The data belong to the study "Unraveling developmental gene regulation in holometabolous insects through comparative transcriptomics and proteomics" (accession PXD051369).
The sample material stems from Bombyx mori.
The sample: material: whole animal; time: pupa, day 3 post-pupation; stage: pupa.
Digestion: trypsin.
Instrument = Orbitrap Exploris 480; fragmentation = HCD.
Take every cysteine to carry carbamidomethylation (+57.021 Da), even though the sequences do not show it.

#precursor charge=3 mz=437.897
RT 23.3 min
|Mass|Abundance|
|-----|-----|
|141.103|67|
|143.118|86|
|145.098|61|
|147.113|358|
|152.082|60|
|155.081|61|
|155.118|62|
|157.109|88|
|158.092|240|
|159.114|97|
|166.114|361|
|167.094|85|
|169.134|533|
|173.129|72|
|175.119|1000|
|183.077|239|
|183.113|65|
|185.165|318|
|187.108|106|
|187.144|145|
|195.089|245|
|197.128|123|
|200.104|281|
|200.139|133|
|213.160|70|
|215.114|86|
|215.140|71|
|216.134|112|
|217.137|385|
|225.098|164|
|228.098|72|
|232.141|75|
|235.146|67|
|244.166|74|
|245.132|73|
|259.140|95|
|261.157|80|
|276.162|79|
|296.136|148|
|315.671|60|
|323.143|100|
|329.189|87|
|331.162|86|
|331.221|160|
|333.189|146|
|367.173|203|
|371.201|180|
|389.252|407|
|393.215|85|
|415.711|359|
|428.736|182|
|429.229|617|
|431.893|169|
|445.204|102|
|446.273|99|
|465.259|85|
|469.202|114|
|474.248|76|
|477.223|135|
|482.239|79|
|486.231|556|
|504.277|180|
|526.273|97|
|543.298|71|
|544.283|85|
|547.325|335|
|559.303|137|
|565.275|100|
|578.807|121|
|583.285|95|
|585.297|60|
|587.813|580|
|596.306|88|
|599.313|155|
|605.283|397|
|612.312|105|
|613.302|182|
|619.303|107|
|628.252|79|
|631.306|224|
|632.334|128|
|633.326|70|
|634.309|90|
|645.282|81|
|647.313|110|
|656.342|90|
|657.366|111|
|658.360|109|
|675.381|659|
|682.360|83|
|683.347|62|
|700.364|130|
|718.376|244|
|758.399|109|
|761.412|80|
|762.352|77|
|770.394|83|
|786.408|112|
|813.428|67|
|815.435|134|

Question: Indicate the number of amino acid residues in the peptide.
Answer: The peptide is 12 residues long.

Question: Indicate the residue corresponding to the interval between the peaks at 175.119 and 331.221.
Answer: The gap equals 156.102 and corresponds to arginine (R), which has a residue mass of 156.101.

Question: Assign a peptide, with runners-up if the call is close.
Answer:
1. HGTSVTVSPDRR [99%]

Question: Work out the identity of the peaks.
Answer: {"y(1)": 175.12, "y(2)": 331.22, "y(2)^2": 166.11, "y(4)": 543.30, "y(5)^2": 315.67, "y(8)^2": 465.26, "y(10)^2": 559.30, "y(11)^2": 587.81, "b(2)": 195.09, "b(3)": 296.14, "b(5)": 482.24, "b(6)": 583.29, "b(7)": 682.36, "y(1)-H2O": 157.11, "y(1)-NH3": 158.09, "y(3)-NH3^2": 215.11, "y(4)-NH3": 526.27, "y(5)-NH3": 613.30, "y(7)-NH3": 813.43, "y(11)-H2O^2": 578.81, "b(6)-H2O": 565.28, "a(2)": 167.09, "prec-H2O^3": 431.89, "prec^2": 656.34}

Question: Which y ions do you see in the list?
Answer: y1, y2, y4, y5, y8, y10 and y11.

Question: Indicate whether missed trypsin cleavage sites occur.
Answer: 1, C-terminal to R11.

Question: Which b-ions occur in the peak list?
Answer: b2, b3, b5, b6 and b7.

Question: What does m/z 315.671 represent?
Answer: The ion observed at m/z 315.671 is y(5)^2. It represents the last 5 residues (SPDRR), charge 2+.